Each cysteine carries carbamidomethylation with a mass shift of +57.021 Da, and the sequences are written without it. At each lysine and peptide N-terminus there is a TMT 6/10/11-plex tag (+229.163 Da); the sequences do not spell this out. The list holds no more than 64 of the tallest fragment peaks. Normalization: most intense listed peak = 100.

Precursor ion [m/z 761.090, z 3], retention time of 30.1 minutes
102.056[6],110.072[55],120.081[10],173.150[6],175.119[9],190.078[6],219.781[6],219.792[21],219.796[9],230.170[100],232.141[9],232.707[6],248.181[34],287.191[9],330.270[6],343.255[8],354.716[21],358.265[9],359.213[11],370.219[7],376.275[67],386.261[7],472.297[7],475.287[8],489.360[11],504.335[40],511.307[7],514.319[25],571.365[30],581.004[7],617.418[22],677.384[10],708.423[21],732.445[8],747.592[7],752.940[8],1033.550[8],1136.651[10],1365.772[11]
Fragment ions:
  376.275 y1
  504.335 y3
  617.418 y4
  359.213 b1
  472.297 b2
  571.365 b3
  708.423 b4
  354.716 b4 2+
  475.287 b6 2+
  358.265 y1-H2O
  102.056 Imm-E
  110.072 Imm-H
  230.170 cleaved tag
Ranking:
#1 EIVHIQAGQCGNQIGAK (0.50)
#2 EIVHLQAGQCGNQIGAK (0.50)
Precursor neutral mass: 2280.248 Da

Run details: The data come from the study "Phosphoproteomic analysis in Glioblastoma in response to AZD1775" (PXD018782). Biological source: Homo sapiens. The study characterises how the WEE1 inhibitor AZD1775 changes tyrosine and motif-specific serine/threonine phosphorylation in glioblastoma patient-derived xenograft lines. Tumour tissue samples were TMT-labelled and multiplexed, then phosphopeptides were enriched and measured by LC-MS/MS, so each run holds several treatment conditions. The enzyme used for digestion was trypsin. The fragments were produced by HCD.